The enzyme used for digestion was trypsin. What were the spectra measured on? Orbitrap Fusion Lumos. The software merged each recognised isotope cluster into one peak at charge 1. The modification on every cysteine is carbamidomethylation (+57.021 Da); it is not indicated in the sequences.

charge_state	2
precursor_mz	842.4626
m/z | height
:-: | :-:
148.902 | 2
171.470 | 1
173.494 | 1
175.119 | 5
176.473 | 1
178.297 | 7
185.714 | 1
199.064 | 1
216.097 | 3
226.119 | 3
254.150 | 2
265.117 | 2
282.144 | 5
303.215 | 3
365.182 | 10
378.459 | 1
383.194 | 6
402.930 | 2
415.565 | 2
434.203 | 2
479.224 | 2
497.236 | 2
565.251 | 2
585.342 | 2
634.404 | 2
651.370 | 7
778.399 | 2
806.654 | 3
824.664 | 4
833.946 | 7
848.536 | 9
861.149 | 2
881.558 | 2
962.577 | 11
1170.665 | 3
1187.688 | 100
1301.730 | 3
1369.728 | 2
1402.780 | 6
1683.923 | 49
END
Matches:
#1 [Gln->pyro-Glu]-QAVTNPQNTLFAIKR	99%
Modified residues: cyclisation to pyroglutamate on the N-terminus
Elemental formula: C75H122N22O22
Theoretical neutral mass: 1682.9104 Da
Precursor mass error: +0.1 ppm
Bond coverage: 8 of 14
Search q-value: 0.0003
Order taken from the database: Q1-V3, P6-Q7, T9-L10, F11-I13
Assignments: 175.119 y1 | 216.097 TN internal | 226.119 PQ internal | 254.150 a3 | 265.117 b3-NH3 | 282.144 b3 | 303.215 y2 | 365.182 b4-H2O | 383.194 b4 | 479.224 b5-H2O | 497.236 b5 | 585.342 y10-H2O 2+ | 634.404 y5 | 651.370 y11 2+ | 833.946 precursor-NH3 2+ | 848.536 y7 | 962.577 y8 | 1170.665 y10-NH3 | 1187.688 y10 | 1301.730 y11 | 1402.780 y12 | 1683.923 precursor